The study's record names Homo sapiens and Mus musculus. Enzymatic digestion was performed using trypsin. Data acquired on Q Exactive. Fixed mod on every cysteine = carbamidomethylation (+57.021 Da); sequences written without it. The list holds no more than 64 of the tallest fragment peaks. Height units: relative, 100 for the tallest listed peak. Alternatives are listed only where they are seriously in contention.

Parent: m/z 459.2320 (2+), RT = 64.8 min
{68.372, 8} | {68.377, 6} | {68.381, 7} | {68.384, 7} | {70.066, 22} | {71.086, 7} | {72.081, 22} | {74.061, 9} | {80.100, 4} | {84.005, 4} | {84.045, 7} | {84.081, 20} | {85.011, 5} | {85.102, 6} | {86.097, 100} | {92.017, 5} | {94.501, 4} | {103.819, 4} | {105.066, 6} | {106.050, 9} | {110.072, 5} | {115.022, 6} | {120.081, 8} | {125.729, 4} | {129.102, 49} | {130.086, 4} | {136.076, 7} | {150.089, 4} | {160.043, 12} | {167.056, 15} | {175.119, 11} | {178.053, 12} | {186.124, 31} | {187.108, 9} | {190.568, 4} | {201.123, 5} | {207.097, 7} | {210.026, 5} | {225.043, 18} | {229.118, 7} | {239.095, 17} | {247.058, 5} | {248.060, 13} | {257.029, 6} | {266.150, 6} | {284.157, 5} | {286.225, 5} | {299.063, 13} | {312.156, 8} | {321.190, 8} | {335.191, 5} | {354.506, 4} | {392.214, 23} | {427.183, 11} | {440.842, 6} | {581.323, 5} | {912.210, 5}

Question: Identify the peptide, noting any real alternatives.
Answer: (pyro)-QSIDVGKTS, probability 99%

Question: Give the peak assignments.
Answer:
106.050 y1 +S
207.097 y2 +T
335.191 y3 +K
392.214 y4 +G
312.156 b3 +(pyro)-QSI
427.183 b4 +D
84.045 a1
284.157 a3
72.081 immonium V
74.061 immonium T
84.081 immonium K-17
86.097 immonium L/I

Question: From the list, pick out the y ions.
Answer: y1, y2, y3 and y4.

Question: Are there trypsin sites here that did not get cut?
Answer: The peptide has 1, after K7.

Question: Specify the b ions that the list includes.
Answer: b3 and b4.

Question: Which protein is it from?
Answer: Adrenodoxin, mitochondrial (FDX1, P10109, Homo sapiens), residues 176 to 184.